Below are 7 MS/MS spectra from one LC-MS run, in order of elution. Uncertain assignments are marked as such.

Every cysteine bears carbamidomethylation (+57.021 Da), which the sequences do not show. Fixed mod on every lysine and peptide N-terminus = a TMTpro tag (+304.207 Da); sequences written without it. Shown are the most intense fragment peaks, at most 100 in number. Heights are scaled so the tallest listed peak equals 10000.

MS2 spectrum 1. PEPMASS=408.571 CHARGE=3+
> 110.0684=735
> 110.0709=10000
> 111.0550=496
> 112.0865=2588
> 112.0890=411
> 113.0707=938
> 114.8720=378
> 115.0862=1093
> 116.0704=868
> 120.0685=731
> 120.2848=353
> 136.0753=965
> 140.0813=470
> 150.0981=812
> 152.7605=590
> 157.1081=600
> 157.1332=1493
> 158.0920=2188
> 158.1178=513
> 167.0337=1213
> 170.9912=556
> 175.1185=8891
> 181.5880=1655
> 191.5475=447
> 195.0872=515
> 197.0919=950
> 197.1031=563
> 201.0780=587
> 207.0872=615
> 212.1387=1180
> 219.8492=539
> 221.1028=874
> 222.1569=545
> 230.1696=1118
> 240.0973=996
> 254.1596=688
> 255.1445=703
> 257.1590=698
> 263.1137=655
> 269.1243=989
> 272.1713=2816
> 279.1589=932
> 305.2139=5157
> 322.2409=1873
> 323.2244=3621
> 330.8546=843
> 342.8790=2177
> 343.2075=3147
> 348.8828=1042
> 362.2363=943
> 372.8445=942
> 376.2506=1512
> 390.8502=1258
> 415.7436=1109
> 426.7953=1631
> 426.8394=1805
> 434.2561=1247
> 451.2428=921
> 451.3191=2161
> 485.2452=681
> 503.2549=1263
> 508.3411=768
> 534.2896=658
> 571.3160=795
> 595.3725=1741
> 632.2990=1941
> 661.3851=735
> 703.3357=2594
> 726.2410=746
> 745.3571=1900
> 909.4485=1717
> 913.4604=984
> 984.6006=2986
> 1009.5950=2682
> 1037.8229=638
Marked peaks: none
Shortlist: no peptide assigned

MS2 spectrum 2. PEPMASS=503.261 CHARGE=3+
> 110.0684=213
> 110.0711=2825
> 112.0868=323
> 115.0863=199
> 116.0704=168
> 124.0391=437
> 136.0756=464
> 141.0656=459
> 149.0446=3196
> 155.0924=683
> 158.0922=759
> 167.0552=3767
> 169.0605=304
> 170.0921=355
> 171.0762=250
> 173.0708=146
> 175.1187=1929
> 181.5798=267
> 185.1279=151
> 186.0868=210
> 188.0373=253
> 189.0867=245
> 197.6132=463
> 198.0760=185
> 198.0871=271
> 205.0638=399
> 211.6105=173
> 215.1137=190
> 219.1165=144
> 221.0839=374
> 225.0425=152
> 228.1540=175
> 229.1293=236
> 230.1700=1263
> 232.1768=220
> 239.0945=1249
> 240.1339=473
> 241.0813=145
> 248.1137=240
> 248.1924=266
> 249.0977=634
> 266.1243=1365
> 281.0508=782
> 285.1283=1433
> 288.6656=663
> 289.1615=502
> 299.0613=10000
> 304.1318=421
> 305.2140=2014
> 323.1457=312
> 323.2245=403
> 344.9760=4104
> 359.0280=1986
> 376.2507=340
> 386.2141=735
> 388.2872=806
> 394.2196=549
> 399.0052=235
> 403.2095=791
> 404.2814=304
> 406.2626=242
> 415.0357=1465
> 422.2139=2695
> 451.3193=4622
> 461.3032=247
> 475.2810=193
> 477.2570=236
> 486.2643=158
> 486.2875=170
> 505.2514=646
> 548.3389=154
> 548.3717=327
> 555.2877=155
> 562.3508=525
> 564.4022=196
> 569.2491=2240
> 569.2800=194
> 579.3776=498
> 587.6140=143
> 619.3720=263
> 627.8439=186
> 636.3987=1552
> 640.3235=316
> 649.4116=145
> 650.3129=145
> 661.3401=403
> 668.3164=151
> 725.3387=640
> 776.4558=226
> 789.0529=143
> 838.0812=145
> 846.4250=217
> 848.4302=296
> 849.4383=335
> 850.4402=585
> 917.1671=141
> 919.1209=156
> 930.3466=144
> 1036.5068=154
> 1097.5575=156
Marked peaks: none
Shortlist: unidentified

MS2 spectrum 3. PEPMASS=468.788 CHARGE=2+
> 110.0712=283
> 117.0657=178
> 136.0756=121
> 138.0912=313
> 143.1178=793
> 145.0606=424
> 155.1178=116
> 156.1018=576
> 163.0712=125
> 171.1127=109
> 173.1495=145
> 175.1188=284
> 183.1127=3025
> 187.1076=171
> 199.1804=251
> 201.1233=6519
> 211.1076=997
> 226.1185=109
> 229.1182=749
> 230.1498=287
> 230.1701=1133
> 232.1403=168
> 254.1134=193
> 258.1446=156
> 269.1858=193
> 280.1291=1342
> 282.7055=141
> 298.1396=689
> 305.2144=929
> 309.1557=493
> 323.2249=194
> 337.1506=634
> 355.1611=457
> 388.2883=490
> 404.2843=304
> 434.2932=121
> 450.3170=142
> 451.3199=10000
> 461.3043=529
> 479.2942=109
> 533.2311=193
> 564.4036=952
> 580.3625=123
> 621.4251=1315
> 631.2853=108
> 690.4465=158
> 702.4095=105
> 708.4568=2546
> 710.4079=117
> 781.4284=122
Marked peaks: none
Shortlist: unknown

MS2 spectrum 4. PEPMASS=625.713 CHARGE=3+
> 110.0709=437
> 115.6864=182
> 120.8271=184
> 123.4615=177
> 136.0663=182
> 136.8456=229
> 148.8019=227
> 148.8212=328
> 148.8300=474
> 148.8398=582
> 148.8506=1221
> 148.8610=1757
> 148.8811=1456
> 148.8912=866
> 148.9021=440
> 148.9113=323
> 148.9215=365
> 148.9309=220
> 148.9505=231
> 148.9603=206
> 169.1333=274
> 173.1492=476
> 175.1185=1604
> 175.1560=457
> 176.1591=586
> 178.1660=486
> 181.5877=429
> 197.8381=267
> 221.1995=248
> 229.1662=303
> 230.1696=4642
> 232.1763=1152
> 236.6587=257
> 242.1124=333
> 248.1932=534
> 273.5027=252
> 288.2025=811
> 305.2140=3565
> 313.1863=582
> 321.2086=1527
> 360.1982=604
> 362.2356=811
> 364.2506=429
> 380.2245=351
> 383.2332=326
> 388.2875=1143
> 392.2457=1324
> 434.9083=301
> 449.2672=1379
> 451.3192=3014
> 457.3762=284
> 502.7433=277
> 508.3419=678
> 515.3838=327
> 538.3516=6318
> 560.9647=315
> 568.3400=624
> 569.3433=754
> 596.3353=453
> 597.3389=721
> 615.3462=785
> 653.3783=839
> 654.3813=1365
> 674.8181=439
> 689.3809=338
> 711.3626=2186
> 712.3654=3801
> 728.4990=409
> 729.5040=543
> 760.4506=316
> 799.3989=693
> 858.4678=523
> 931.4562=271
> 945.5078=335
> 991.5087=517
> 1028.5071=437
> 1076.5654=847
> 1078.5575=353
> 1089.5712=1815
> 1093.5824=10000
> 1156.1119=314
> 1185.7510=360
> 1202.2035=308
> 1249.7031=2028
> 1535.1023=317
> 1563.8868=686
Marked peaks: none
Shortlist: unidentified

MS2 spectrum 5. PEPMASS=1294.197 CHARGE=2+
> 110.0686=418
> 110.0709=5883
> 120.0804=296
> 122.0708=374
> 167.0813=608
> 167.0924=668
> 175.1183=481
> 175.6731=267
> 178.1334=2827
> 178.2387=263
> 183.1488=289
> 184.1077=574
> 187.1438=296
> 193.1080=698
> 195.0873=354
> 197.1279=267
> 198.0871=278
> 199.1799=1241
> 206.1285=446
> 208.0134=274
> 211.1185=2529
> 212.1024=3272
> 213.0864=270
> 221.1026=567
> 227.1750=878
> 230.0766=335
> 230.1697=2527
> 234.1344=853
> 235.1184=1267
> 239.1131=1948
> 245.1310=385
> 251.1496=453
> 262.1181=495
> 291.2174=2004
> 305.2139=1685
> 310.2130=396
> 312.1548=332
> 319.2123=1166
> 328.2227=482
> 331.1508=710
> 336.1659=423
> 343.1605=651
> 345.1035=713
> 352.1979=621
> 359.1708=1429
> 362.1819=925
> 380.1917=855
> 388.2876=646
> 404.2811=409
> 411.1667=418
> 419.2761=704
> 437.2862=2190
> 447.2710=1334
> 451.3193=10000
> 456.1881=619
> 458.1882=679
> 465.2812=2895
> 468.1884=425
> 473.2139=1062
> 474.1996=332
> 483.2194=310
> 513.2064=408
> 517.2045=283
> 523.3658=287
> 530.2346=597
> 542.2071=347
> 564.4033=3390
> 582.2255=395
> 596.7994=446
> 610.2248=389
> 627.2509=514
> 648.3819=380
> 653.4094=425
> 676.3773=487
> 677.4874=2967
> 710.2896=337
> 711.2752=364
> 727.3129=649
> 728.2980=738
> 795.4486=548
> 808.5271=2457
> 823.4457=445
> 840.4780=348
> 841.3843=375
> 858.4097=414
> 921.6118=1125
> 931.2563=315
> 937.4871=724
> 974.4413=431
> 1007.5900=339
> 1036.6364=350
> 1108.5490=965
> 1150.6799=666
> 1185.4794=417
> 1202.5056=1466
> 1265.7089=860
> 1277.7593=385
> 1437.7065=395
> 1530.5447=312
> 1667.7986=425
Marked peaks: none
Shortlist: unassigned

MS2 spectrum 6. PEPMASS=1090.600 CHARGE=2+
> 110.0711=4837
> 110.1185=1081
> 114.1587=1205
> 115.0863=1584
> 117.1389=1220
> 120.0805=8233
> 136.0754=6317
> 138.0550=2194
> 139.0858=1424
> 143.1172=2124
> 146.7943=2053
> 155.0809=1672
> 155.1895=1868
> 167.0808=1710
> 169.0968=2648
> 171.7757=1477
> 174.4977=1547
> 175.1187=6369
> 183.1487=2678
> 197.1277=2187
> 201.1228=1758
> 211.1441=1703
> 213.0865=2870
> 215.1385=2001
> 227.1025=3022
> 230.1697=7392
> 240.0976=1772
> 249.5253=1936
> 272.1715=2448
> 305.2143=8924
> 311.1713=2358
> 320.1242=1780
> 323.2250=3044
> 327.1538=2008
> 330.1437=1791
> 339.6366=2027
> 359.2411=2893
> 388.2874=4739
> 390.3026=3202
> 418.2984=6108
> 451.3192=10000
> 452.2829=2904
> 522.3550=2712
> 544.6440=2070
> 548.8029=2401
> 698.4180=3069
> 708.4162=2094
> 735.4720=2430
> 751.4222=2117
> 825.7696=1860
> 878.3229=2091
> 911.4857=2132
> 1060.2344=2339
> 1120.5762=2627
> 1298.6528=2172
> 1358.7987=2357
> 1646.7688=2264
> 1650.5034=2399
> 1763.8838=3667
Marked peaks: none
Shortlist: no reliable match

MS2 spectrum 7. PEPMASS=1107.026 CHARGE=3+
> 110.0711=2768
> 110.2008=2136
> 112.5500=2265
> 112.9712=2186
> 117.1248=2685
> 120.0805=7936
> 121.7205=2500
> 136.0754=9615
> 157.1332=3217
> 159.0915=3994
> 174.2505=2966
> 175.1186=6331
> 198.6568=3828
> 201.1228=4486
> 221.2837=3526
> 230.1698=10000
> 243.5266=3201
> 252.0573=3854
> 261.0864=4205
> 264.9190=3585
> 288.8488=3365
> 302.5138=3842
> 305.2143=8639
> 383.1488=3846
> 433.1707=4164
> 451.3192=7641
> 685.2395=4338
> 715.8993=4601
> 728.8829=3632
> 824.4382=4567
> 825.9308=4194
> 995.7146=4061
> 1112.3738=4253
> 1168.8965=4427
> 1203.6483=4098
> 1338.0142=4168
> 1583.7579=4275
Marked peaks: none
Shortlist: no peptide assigned

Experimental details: The sample was prepared from Mus musculus. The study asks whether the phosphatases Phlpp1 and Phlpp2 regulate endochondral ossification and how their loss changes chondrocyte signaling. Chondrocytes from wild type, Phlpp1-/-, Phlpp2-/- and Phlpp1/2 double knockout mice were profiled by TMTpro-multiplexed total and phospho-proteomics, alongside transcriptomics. The enzyme used for digestion was trypsin. The mass spectrometer used for acquisition was Orbitrap Fusion Lumos.